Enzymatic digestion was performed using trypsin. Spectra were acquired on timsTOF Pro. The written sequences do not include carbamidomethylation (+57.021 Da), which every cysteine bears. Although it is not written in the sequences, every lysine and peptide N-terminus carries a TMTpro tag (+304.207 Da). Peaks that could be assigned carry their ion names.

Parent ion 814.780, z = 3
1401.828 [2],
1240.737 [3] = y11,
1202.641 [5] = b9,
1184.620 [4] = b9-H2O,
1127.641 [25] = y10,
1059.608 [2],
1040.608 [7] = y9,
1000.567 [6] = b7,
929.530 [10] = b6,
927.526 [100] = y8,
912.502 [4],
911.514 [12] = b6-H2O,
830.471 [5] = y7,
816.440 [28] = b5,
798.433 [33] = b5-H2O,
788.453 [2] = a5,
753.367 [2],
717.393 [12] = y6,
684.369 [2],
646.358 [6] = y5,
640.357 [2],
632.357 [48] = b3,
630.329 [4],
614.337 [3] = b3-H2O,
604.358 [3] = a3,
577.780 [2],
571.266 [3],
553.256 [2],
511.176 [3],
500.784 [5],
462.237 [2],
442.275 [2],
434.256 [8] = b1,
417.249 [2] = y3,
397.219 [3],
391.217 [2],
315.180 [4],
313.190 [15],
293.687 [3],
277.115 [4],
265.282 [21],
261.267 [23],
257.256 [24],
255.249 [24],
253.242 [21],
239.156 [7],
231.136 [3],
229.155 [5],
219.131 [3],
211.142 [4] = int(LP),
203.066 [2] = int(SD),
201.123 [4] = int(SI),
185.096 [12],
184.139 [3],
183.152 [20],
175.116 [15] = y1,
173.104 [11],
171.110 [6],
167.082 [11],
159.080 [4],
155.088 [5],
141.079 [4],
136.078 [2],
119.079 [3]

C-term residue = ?
Arginine, i.e. R.

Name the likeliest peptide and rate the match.
EPTPSIASDISLPIATQELR
Estimated probability: 99%
Other possibilities: n/a

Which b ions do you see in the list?
b1, b3, b5, b6, b7 and b9.

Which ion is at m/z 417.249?
The ion y3 accounts for m/z 417.249: the last 3 residues (ELR), charge 1+.

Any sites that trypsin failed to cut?
Zero missed sites.

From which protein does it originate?
Extended synaptotagmin-2 (Esyt2, A0A9J7G002), residues 695 to 714; number of other genes with the same peptide: 2.